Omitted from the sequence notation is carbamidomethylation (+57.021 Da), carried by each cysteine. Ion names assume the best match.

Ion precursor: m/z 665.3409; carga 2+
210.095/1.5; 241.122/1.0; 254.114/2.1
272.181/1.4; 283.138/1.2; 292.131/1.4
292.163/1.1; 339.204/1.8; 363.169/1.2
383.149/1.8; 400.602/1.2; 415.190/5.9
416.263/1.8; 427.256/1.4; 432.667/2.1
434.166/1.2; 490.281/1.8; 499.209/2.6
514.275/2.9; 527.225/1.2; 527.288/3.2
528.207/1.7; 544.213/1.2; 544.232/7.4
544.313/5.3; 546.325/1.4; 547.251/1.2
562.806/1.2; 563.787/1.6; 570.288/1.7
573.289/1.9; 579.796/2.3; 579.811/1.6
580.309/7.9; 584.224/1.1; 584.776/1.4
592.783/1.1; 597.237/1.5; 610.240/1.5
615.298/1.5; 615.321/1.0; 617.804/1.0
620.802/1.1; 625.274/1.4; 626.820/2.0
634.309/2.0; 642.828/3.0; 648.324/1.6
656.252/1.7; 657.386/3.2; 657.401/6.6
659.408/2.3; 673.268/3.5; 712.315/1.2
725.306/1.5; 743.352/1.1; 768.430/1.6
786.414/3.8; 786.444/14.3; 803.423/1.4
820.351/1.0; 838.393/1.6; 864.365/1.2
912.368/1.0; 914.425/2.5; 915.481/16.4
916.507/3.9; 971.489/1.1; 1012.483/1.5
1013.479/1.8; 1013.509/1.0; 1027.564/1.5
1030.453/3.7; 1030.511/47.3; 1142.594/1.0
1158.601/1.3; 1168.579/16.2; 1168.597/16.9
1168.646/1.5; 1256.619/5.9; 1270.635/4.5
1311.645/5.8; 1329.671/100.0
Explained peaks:
y9 1030.511
y8 915.481
y7 786.444
b5 544.232
y6 657.401
b4 415.190
b6 673.268
y9-NH3 1013.479
y7-H2O 768.430
Best candidate: VEADEEPSAVRK [90%]
Precursor mass error: +7.5 ppm
Bond coverage: 4 of 11
From protein: Proliferation marker protein Ki-67 (Mki67, E9PVX6)
Position in protein: 2791-2802
Species: Mus musculus
Precursor neutral mass: 1328.667 Da

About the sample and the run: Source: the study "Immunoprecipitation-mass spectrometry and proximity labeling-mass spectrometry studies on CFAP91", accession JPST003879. The sample was sourced from Mus musculus. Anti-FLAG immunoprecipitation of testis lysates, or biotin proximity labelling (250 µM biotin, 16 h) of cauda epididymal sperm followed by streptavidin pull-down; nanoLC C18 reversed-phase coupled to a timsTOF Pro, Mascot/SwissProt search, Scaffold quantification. Proteolysis: trypsin.